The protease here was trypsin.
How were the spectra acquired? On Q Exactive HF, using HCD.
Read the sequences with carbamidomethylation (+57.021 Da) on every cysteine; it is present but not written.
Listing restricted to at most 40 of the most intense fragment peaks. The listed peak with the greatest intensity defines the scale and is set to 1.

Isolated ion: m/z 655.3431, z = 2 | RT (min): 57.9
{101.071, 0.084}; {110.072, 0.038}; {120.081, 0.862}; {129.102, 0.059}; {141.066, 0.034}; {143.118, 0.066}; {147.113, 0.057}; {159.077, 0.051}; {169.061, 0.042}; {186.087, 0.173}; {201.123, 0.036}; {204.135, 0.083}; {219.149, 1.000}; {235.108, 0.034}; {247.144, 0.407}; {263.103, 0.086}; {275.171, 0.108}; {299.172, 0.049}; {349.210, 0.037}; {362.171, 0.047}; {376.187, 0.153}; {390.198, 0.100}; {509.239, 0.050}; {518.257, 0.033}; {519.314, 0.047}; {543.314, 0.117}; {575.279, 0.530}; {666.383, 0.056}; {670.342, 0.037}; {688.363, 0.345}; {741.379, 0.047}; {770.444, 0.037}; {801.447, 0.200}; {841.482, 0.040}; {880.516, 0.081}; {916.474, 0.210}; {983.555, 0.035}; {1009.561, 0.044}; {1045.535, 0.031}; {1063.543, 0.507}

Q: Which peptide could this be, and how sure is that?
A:
#1 FVFDLLGQDAGK (prob. 99%)

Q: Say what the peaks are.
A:
mz,ion
101.071,imm(Q)
120.081,imm(F)
129.102,y1-H2O
147.113,y1
186.087,int GQ
204.135,y2
219.149,a2
235.108,int FD-CO
247.144,b2
263.103,int FD
275.171,y3
299.172,int LGQ
362.171,int VFD
376.187,int FDL
390.198,y4
509.239,b4
518.257,y5
575.279,y6
688.363,y7
801.447,y8
916.474,y9
1045.535,y10-H2O
1063.543,y10

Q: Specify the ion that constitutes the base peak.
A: m/z 219.149 represents a2, namely the first 2 residues (FV), charge 1+, minus CO.